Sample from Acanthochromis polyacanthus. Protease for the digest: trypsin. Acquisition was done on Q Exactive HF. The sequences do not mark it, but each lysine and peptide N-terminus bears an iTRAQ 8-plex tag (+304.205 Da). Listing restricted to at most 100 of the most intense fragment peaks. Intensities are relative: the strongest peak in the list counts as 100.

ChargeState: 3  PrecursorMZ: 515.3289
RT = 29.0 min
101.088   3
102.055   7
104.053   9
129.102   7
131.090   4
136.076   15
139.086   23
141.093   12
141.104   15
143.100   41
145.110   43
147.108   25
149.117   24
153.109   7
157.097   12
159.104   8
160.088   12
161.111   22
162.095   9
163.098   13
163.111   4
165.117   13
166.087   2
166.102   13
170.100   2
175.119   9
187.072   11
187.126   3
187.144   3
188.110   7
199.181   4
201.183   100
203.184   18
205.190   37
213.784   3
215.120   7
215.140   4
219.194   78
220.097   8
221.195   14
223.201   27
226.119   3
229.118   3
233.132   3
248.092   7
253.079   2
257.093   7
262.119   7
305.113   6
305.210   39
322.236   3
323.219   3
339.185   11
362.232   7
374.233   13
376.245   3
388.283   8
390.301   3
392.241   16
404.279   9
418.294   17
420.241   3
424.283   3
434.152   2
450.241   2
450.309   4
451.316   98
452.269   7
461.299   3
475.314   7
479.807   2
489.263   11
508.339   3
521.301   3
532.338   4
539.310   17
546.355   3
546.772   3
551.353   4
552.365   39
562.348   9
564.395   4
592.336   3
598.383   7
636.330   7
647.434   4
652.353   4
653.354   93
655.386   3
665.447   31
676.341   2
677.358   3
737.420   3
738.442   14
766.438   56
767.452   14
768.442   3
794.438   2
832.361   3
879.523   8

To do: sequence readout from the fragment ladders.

Precursor at m/z 515.3289 and 3+, hence neutral mass 1542.965 Da.

y ions read from the C-terminal end; the starting point is water plus a proton (19.018):
y1 451.316: +432.298 = K(+304.21)
y2 552.365: +101.049 = T
y3 665.447: +113.082 = L/I
What remains between the final y ion and the whole peptide (MH+)? 878.53 = a gap, left open

b ions read from the N-terminal end; the starting point is a proton (1.007):
b1 392.241: +391.234 = S with the terminal +304.21
b2 539.310: +147.069 = F
b3 653.354: +114.044 = N
b4 766.438: +113.084 = L/I
b5 879.523: +113.085 = L/I
Whole peptide (MH+, less water) minus the last b ion: 646.44 = a gap, left open

SFNLILTK is the matched peptide, and its calculated mass is 1542.959 Da. Note that the steps do not separate L from I.

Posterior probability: 0.99
Peak identities: 305.210 (tag ion), 392.241 (b1), 451.316 (y1), 521.301 (b2-18), 539.310 (b2), 552.365 (y2), 636.330 (b3-17), 647.434 (y3-18), 653.354 (b3), 665.447 (y3), 738.442 (a4), 766.438 (b4), 879.523 (b5)